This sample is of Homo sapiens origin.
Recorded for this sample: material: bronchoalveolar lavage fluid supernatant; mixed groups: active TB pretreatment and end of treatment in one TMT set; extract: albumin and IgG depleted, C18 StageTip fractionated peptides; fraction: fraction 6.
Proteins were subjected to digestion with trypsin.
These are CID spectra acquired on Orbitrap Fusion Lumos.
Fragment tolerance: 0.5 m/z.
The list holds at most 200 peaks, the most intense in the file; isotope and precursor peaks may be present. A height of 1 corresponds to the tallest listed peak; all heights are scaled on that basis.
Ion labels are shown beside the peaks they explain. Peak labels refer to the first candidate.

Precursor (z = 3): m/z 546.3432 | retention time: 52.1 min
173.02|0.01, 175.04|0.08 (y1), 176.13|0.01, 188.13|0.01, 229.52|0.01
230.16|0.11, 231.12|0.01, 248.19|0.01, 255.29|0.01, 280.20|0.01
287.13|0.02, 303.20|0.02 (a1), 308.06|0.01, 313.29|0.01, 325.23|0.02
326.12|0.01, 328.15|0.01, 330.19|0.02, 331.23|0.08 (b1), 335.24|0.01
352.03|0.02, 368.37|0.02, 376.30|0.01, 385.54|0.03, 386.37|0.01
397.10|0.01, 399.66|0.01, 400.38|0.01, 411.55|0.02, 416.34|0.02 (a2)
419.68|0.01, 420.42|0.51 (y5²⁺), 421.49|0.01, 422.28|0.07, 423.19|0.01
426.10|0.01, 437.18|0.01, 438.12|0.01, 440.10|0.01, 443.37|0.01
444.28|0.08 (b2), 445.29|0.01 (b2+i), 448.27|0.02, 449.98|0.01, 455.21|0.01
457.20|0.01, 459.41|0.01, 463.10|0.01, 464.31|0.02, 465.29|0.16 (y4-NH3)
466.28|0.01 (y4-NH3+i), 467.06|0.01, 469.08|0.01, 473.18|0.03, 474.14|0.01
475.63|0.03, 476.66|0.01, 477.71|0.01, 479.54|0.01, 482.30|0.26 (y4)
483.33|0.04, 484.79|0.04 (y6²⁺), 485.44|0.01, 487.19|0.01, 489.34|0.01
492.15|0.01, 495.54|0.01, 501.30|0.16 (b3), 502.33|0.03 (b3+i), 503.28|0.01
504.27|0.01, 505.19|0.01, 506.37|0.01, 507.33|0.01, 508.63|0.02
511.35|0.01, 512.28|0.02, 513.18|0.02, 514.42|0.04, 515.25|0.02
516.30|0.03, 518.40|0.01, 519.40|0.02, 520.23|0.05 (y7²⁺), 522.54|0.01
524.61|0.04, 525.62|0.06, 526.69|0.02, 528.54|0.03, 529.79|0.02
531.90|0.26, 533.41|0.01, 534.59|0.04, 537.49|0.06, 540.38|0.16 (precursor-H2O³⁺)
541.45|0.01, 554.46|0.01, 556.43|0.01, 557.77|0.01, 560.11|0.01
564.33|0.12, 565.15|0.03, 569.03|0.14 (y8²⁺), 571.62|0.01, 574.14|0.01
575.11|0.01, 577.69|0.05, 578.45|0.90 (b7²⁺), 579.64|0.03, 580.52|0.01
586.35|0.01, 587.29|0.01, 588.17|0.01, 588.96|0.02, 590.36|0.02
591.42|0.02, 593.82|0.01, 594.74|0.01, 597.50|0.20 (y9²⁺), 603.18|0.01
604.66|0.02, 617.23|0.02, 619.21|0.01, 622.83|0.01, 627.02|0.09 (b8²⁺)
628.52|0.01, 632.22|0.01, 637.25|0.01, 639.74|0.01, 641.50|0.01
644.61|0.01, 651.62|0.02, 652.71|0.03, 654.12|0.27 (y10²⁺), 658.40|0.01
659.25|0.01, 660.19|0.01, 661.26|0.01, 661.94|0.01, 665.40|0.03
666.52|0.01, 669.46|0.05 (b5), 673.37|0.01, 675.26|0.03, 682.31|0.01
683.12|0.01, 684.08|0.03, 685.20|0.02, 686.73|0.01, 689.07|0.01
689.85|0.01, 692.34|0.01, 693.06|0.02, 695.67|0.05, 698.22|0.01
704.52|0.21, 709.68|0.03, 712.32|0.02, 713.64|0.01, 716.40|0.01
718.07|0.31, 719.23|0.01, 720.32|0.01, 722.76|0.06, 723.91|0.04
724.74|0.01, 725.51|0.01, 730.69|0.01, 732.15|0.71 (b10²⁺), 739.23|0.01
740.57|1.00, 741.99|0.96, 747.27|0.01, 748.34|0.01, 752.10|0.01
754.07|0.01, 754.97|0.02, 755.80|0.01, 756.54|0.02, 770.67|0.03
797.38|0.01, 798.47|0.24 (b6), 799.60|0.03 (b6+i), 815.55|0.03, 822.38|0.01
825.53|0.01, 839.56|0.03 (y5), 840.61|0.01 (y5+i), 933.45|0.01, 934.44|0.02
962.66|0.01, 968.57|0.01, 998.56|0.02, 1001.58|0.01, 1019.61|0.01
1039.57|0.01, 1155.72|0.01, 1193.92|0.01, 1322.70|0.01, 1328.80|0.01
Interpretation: [TMT6plex]-TLGPAEK[TMT6plex]PPLR [99%]
Modifications: a TMT 6/10/11-plex tag on the N-terminus and a TMT 6/10/11-plex tag on K7
Formula: C69[13C]8H131N17[15N]2O19
Error: -0.0 ppm
Matched intensity: 44%
Backbone bonds with an ion: 9 of 10
Neutral mass: 1636.008 Da